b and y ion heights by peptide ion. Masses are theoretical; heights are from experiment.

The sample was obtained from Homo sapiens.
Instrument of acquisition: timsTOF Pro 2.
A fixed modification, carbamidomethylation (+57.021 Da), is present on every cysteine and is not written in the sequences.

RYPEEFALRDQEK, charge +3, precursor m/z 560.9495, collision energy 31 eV
- 320.1717(346) (b2)
- 338.1585(559) (b5++)
- 404.2140(359) (y3)
- 417.2245(420) (b3)
- 503.7694(420) (y8++)
- 546.2671(1000) (b4)
- 639.3173(550) (b10++)
- 675.3097(580) (b5)
- 675.3420(338) (y5)
- 681.3384(468) (y11++)
- 703.3466(411) (b11++)
- 762.8701(701) (y12++)
- 767.8679(559) (b12++)
- 788.4261(286) (y6)
- 822.3781(121) (b6)
- 859.4632(229) (y7)
- 893.4152(294) (b7)
- 1006.5316(346) (y8)
- 1135.5742(355) (y9)

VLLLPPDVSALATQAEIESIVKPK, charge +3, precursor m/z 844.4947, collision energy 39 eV
- 213.1598(354) (b2)
- 326.2438(368) (b3)
- 372.2605(240) (y3)
- 439.3279(392) (b4)
- 471.3289(208) (y4)
- 536.3807(194) (b5)
- 557.3293(186) (y10++)
- 633.4334(162) (b6)
- 671.4450(237) (y6)
- 800.4876(201) (y7)
- 842.9776(203) (y16++)
- 913.5717(215) (y8)
- 998.5517(242) (y19++)
- 1042.6143(165) (y9)
- 1047.0781(1000) (y20++)
- 1103.6201(198) (y21++)
- 1113.6514(194) (y10)
- 1160.1621(363) (y22++)
- 1189.7191(123) (b12)
- 1216.7042(177) (y23++)
- 1241.7100(252) (y11)
- 1290.7667(291) (b13)
- 1342.7577(75) (y12)

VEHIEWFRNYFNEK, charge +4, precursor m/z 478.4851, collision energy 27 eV
- 366.1772(919) (b3)
- 390.1983(817) (y3)
- 479.2613(547) (b4)
- 537.2667(574) (y4)
- 606.3015(1000) (b9++)
- 608.3038(852) (b5)
- 652.3146(683) (y9++)
- 687.8331(68) (b10++)
- 716.8359(777) (y10++)
- 773.3779(595) (y11++)
- 1211.5956(459) (b9)

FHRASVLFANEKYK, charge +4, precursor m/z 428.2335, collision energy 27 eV
- 310.1761(979) (y2)
- 349.6903(1000) (b6++)
- 406.2323(103) (b7++)
- 567.3137(548) (y4)
- 599.3049(507) (b5)
- 681.3566(507) (y5)
- 698.3733(473) (b6)
- 752.3937(856) (y6)
- 811.4573(425) (b7)
- 958.5258(199) (b8)